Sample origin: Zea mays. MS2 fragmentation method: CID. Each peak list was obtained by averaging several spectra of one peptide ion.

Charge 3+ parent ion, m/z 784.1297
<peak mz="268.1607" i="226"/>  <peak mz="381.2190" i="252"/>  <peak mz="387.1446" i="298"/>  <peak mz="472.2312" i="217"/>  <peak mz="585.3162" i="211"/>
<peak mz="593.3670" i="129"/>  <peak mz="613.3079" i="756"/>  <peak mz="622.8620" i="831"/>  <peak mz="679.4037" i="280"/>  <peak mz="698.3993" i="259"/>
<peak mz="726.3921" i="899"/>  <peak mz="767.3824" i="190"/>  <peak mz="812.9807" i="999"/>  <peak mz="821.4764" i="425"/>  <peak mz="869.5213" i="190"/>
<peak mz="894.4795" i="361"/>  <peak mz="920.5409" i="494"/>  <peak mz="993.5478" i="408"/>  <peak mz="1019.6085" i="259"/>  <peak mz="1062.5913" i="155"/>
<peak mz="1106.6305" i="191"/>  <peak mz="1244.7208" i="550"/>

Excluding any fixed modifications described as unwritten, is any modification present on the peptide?
No, none to report.

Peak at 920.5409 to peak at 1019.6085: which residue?
The distance between the peaks is 99.0676, which fits the residue mass of valine (V), 99.0684.

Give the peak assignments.
268.1607 (int PAV); 381.2190 (y(3)); 387.1446 (int GEEA); 585.3162 (a(6)); 593.3670 (y(5)); 613.3079 (b(6)); 622.8620 (y(11)^2); 679.4037 (y(12)^2); 698.3993 (a(7)); 726.3921 (b(7)); 812.9807 (y(15)^2); 821.4764 (y(7)); 869.5213 (y(16)^2); 894.4795 (b(9)); 920.5409 (y(8)); 993.5478 (b(10)); 1019.6085 (y(9)); 1062.5913 (y(20)^2); 1106.6305 (b(11)); 1244.7208 (y(11))

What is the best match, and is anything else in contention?
LIGEEAIPAVLPQVVDLLVHPK
Estimated confidence: 99%
Lower-ranked matches: none close

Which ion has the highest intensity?
Assignment for m/z 812.9807: y(15)^2, i.e. the last 15 residues (PAVLPQVVDLLVHPK), charge 2+.

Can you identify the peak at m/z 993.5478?
Peak m/z 993.5478 -> b(10): the first 10 residues (LIGEEAIPAV), charge 1+.

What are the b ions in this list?
b6, b7, b9, b10 and b11.

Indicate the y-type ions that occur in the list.
y3, y5, y7, y8, y9, y11, y12, y15, y16 and y20.